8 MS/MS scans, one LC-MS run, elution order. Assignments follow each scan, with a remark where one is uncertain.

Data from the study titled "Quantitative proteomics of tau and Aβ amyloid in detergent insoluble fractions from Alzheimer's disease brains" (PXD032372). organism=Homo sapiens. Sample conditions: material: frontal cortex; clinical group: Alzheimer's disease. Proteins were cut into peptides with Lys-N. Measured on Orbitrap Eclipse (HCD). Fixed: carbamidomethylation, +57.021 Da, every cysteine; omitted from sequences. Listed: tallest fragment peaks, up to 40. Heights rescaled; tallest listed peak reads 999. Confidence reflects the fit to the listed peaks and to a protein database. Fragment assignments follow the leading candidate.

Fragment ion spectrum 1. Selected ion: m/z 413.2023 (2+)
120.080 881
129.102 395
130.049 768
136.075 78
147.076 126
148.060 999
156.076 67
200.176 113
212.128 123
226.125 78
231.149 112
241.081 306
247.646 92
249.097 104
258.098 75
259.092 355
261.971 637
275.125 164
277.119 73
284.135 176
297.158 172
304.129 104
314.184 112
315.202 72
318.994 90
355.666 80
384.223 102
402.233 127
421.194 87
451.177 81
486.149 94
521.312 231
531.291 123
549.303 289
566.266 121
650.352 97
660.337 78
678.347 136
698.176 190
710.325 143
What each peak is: y1 = 148.060, imm. F = 120.080, y1-H2O = 130.049, y2-H2O = 259.092, b5 = 549.303, b6 = 678.347, b4 = 402.233, b5-H2O = 531.291, a2 = 200.176, b4-H2O = 384.223, a6 = 650.352, b6-H2O = 660.337, int. FE = 277.119, b3 = 315.202
Hits:
1. KVSSFEE (more likely than not)

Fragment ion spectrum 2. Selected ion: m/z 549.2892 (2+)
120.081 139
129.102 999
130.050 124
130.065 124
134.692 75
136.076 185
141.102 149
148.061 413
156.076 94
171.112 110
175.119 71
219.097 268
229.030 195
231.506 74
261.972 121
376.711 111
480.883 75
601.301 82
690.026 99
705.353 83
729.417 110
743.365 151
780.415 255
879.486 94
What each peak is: y1 = 148.061, y2 = 219.097, b6 = 780.415, y1-H2O = 130.050, b7 = 879.486
Hits:
1. KHINTWVAE (highly likely)
Theoretical neutral mass: 1096.5665 Da

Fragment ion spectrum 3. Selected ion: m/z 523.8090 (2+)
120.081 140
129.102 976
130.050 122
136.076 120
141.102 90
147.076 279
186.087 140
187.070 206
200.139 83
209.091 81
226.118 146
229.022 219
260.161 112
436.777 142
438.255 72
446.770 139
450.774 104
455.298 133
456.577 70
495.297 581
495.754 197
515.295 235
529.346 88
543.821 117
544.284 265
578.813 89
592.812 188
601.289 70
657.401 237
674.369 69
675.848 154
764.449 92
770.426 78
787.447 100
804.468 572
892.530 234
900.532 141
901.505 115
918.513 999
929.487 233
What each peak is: -
Hits: not identified

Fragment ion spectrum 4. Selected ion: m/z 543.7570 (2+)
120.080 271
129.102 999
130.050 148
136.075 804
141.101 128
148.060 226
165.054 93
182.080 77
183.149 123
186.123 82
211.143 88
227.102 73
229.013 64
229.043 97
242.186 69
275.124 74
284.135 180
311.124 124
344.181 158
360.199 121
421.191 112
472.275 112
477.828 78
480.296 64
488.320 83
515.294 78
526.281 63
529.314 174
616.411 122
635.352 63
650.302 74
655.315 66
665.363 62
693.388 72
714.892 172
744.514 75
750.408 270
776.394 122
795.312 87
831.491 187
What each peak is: imm. Y = 136.075, y1 = 148.060, y1-H2O = 130.050, y2 = 311.124, b6 = 776.394
Hits:
1. KYINEQYE (about even)

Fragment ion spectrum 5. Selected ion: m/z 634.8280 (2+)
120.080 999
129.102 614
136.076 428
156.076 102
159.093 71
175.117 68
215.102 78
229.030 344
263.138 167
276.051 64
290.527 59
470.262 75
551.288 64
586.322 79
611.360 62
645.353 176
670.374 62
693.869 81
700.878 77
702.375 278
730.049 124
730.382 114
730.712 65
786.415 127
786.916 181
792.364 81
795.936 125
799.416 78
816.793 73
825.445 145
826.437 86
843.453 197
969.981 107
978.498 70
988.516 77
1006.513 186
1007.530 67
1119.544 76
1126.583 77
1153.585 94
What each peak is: imm. F = 120.080, imm. Y = 136.076, b8 = 843.453, b9 = 1006.513, y2 = 263.138, b8-H2O = 825.445, b10 = 1153.585, b8-NH3 = 826.437, b5 = 586.322, b9-H2O = 988.516, int. ENLL = 470.262
Hits:
1. KTENLLGSYFP (highly likely)
Theoretical neutral mass: 1267.6449 Da

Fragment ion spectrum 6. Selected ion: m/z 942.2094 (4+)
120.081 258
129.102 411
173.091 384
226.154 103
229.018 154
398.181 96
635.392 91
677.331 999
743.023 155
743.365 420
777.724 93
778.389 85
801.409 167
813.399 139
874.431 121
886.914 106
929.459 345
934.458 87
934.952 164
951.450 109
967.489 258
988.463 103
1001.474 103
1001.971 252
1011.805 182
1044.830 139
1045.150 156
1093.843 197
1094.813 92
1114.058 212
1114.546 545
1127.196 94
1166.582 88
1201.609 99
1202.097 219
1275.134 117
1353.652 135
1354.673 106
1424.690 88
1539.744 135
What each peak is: y11(2+) = 677.331, imm. F = 120.081, y19(2+) = 1114.058, y19(3+) = 743.023, b13 = 1539.744, y11 = 1353.652, b15-NH3(2+) = 874.431, y17(2+) = 1001.474, b5 = 635.392
Hits:
1. KFLVFVANFDENDPKTFEGVDPQTTSMRDVYR (about even)

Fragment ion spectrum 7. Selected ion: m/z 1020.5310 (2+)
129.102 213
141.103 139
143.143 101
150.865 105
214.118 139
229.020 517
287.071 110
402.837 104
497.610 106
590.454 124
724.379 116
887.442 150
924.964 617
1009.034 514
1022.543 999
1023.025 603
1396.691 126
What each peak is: -
Hits: no confident match

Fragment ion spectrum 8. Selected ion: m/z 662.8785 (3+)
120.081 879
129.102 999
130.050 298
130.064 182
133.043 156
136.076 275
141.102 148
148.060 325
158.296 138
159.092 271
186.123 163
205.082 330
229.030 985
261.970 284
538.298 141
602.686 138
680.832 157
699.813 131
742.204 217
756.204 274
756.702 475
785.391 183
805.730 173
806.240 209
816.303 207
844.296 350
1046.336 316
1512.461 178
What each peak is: -
Hits: unassigned